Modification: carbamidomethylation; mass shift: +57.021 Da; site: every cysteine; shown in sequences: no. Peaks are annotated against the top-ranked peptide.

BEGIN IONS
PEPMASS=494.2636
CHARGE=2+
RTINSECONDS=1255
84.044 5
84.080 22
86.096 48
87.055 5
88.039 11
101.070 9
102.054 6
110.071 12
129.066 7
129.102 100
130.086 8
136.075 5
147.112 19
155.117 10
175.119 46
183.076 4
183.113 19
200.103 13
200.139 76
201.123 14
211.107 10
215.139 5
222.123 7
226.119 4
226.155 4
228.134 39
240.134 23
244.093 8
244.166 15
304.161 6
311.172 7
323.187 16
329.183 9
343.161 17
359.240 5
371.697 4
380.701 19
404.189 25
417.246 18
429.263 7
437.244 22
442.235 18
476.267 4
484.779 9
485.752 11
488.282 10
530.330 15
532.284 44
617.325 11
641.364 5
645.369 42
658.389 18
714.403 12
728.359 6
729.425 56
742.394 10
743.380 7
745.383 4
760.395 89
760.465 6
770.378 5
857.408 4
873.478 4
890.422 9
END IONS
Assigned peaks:
mz,ion
175.119,y1 +R
404.189,y3 +ND
532.284,y4 +K
645.369,y5 +I
323.187,y5²⁺
760.395,y6 +D
380.701,y6²⁺
873.478,y7 +L
437.244,y7²⁺
228.134,b2 +NL
343.161,b3 +D
371.697,y6-H2O²⁺
211.107,b2-NH3
87.055,a1
200.139,a2
485.752,precursor-NH3²⁺
84.080,imm K-NH3
86.096,imm L/I
88.039,imm D
Assignment: NLDIKNDR (0.99)
PTMs: none | Elemental formula: C40H70N14O15 | Calculated monoisotopic mass: 986.5145 Da | Precursor error: -1.9 ppm | Intensity explained: 50% | Bonds covered: 6 of 7 | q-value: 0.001 | Source protein: DNA mismatch repair protein MutS (CLI71_03270, A0A2A6EGX6) | Residues: 73-80 | Species: Prevotella intermedia | Residues the ladder does not order: N6-D7
Probable second peptide in the scan: GADQEEAIR (2+), giving b2 129.066, b3 244.093, y3 359.240, y4 488.282, y5 617.325, y6 745.383

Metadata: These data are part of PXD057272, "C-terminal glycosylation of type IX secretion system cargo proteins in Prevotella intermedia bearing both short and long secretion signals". The sample under study is from Prevotella intermedia ATCC 25611 = DSM 20706. Conditions of this sample: strain: ATCC 25611; medium: brain-heart infusion and tryptic soy broth with hemin, vitamin K and cysteine; time: 24 h growth. The peptides result from digestion with trypsin. Mass spectrometer: Orbitrap Fusion Lumos.